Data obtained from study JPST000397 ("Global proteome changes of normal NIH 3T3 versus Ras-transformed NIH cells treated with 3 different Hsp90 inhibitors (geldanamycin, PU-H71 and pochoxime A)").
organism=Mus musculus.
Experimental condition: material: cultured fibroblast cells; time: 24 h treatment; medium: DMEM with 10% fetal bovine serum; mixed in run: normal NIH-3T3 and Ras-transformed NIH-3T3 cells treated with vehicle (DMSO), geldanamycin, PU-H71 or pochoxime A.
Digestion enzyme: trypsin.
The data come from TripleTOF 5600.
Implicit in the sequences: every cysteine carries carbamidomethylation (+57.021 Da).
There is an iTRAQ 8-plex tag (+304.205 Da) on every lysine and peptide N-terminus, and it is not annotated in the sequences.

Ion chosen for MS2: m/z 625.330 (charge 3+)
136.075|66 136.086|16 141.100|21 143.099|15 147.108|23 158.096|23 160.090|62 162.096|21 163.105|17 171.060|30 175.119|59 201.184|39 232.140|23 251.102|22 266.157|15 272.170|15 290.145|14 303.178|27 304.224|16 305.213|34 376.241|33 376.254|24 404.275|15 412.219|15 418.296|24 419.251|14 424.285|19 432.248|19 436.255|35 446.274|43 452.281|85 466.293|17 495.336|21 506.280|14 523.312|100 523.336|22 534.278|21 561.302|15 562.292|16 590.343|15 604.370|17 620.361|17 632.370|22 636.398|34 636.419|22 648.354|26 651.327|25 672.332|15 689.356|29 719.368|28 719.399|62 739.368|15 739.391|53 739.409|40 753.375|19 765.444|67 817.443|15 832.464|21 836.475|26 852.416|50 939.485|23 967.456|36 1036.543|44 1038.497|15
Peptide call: AFTDVPSVQIYSSR
Estimated confidence: fairly confident
Modified residues: only the fixed ones; Share of listed intensity explained: 24%; Bond coverage: 7 of 13; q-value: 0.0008; Source protein: CLIP-associating protein 2 (Clasp2, Q8BRT1); Position in protein: 79-92; Organism: Mus musculus
Matched peaks:
136.075|66[immonium Y] 136.086|16[?] 141.100|21[?] 143.099|15[?] 147.108|23[?] 158.096|23[?] 160.090|62[?] 162.096|21[?] 163.105|17[?] 171.060|30[?] 175.119|59[y1] 201.184|39[?] 232.140|23[?] 251.102|22[?] 266.157|15[?] 272.170|15[?] 290.145|14[?] 303.178|27[?] 304.224|16[?] 305.213|34[intact tag] 376.241|33[?] 376.254|24[b1] 404.275|15[?] 412.219|15[int. PSVQ] 418.296|24[?] 419.251|14[?] 424.285|19[?] 432.248|19[?] 436.255|35[?] 446.274|43[?] 452.281|85[?] 466.293|17[?] 495.336|21[?] 506.280|14[?] 523.312|100[b2] 523.336|22[?] 534.278|21[?] 561.302|15[?] 562.292|16[?] 590.343|15[?] 604.370|17[?] 620.361|17[?] 632.370|22[?] 636.398|34[?] 636.419|22[?] 648.354|26[?] 651.327|25[?] 672.332|15[?] 689.356|29[?] 719.368|28[?] 719.399|62[?] 739.368|15[?] 739.391|53[b4] 739.409|40[?] 753.375|19[y6] 765.444|67[?] 817.443|15[?] 832.464|21[?] 836.475|26[?] 852.416|50[?] 939.485|23[y8] 967.456|36[?] 1036.543|44[y9] 1038.497|15[?]